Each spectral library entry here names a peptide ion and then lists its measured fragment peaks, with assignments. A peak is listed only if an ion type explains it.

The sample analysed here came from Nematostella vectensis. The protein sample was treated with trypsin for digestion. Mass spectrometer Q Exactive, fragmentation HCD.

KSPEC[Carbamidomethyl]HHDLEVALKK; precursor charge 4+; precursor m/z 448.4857
129.102	100	y1-H2O
130.086	12	y1-NH3
147.113	17	y1
199.108	8	b2-NH3
275.207	10	y2
388.292	8	y3
459.329	20	y4
487.693	8	b8-NH3 2+
496.208	12	b8 2+
525.935	7	y13 3+
526.803	3	y9 2+
558.396	8	y5
608.258	3	b10-H2O 2+
608.759	6	b10-NH3 2+
617.270	16	b10 2+
Match confidence: confident, 99%

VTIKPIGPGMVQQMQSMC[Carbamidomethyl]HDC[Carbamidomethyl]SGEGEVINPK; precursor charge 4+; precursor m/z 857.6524
242.186	10	internal IK
244.166	91	y2
257.124	14	internal QQ
260.106	10	internal QM
296.196	23	b3-H2O
341.182	20	y3-NH3
358.208	54	y3
388.166	5	internal QQM
432.271	38	b9 2+
471.291	21	y4
497.791	19	b10 2+
553.280	14	internal PIGPGM
570.359	22	y5
652.447	19	b6
675.381	18	b13 2+
709.458	21	b7
721.320	8	y13 2+
740.899	9	b14 2+
756.425	36	y7
801.335	16	y14 2+
863.534	75	b9
866.866	20	y15 2+
885.462	9	y8
910.369	63	y16 2+
942.485	25	y9
965.389	25	y17-H2O 2+
965.889	51	y17-NH3 2+
974.395	28	y17 2+
994.574	100	b10
1039.925	81	y18 2+
1093.643	47	b11
1094.935	11	y19-H2O 2+
1095.435	60	y19-NH3 2+
1103.952	40	y19 2+
1158.979	13	y20-H2O 2+
1159.468	75	y20-NH3 2+
1167.984	29	y20 2+
1189.557	19	y11
1217.513	10	y21 2+
1218.007	19	y21 2+ iso1
1221.689	14	b12
1304.594	18	y12
1441.632	12	y13
1601.673	9	y14
Match confidence: confident, 99%

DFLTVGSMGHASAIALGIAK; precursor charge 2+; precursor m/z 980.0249
147.113	42	y1
197.129	18	internal LT-H2O
200.140	10	y2-H2O
215.139	27	internal LT
218.150	44	y2
235.107	53	a2
242.150	10	internal ALG
263.102	99	b2
376.186	47	b3
388.255	47	y4
459.224	100	b4-H2O
477.233	43	b4
501.339	20	y5
558.295	36	b5-H2O
572.375	44	y6
692.375	26	y15 2+
741.909	19	y16 2+
742.408	27	y16 2+ iso1
792.435	34	y17 2+
843.533	16	y9
971.016	10	p-H2O 2+
971.500	30	p-NH3 2+
1051.623	29	y11
1108.652	41	y12
1383.742	84	y15
1387.669	26	b14
1458.702	11	b15
1459.710	11	b15 iso1
1482.800	22	y16
Match confidence: confident, 99%

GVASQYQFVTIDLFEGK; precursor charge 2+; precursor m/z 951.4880
136.076	46	Imm-Y
147.113	14	y1
157.097	52	b2
159.077	22	internal AS
183.113	14	internal VT-H2O
186.123	9	y2-H2O
198.087	9	internal SQ-H2O
201.123	5	internal VT
204.134	50	y2
216.098	47	internal SQ
228.134	41	b3
269.124	14	internal ASQ-H2O
287.134	29	internal ASQ
292.129	31	internal QY
297.155	15	b4-H2O
315.166	51	b4
330.168	13	internal TID
333.177	31	y3
379.162	13	internal SQY
425.214	14	b5-H2O
439.198	6	internal YQF
450.196	10	internal ASQY
480.247	53	y4
588.276	13	b6-H2O
593.330	47	y5
606.285	16	b6
708.356	68	y6
821.439	31	y7
881.416	10	b8
922.487	100	y8
1021.558	68	y9
1168.624	81	y10
1278.661	10	y11-H2O
1279.662	32	y11-NH3
1296.681	42	y11
1459.748	61	y12
1570.779	5	y13-NH3
1674.835	5	y14
Match confidence: confident, 99%

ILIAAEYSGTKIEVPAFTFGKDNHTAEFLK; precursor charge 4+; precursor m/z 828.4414
227.175	85	b2
256.165	9	internal IAA
261.158	5	internal FL
340.258	11	b3
369.249	5	internal LIAA
407.267	5	y3
589.334	9	y5-H2O
608.309	17	y16 3+
703.856	9	y12 2+
708.390	5	y6
754.374	9	y13 2+
846.432	12	y23 3+
900.794	20	y24 3+
911.960	36	y16 2+
942.468	4	y8-NH3
943.812	5	y25 3+
959.483	10	y8
961.481	15	y17 2+
967.489	38	y26 3+
991.172	64	y27 3+
1017.517	6	y18-NH3 2+
1026.015	9	y18 2+
1028.862	100	y28 3+
1066.549	14	y29 3+
1074.514	18	y9
1082.556	14	y19 2+
1225.640	13	y22 2+
1259.629	12	y11
1269.167	9	y23 2+
1350.675	5	y24 2+
1406.700	8	y12
Match confidence: confident, 99%